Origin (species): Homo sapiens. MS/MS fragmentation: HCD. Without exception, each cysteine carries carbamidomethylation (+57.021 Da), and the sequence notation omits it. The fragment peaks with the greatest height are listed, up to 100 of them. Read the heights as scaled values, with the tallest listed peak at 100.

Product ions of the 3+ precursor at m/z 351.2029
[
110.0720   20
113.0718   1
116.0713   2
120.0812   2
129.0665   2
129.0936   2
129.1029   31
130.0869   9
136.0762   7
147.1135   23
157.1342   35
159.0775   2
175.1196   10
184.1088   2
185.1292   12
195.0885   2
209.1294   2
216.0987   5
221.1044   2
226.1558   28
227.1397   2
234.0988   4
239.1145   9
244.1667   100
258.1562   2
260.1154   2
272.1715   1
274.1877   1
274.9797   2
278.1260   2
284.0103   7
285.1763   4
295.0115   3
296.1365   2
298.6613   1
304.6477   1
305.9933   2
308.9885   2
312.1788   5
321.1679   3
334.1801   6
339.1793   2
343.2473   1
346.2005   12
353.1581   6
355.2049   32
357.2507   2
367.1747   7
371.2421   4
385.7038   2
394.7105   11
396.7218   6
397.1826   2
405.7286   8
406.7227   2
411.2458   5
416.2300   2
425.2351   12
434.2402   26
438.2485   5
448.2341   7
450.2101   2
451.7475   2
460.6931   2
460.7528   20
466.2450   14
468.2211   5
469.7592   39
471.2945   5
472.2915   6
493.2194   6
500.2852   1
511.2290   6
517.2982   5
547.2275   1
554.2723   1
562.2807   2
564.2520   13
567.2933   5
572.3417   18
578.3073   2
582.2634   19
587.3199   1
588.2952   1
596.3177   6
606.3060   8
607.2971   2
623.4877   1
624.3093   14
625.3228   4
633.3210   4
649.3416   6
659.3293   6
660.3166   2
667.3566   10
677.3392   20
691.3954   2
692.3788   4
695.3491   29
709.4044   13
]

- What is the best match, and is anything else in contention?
  LAGTHTNIPK (confident, 99%)

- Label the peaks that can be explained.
  110.0720 is H immonium | 129.0665 is internal AG | 129.1029 is y1-H2O | 130.0869 is y1-NH3 | 147.1135 is y1 | 157.1342 is a2 | 159.0775 is internal GT | 185.1292 is b2 | 216.0987 is internal TN | 221.1044 is internal TH-H2O | 226.1558 is y2-H2O | 227.1397 is y2-NH3 | 239.1145 is internal TH | 244.1667 is y2 | 278.1260 is internal GTH-H2O | 296.1365 is internal GTH | 346.2005 is y6-H2O++ | 353.1581 is internal HTN | 355.2049 is y6++ | 357.2507 is y3 | 367.1747 is internal AGTH | 396.7218 is y7-H2O++ | 397.1826 is internal GTHT | 405.7286 is y7++ | 425.2351 is y8-H2O++ | 434.2402 is y8++ | 460.7528 is y9-H2O++ | 466.2450 is internal HTNI | 469.7592 is y9++ | 471.2945 is y4 | 572.3417 is y5 | 667.3566 is a7 | 677.3392 is b7-H2O | 691.3954 is y6-H2O | 692.3788 is y6-NH3 | 695.3491 is b7 | 709.4044 is y6

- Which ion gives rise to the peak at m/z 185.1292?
  What appears at m/z 185.1292 is b2, namely the first 2 residues (LA), charge 1+.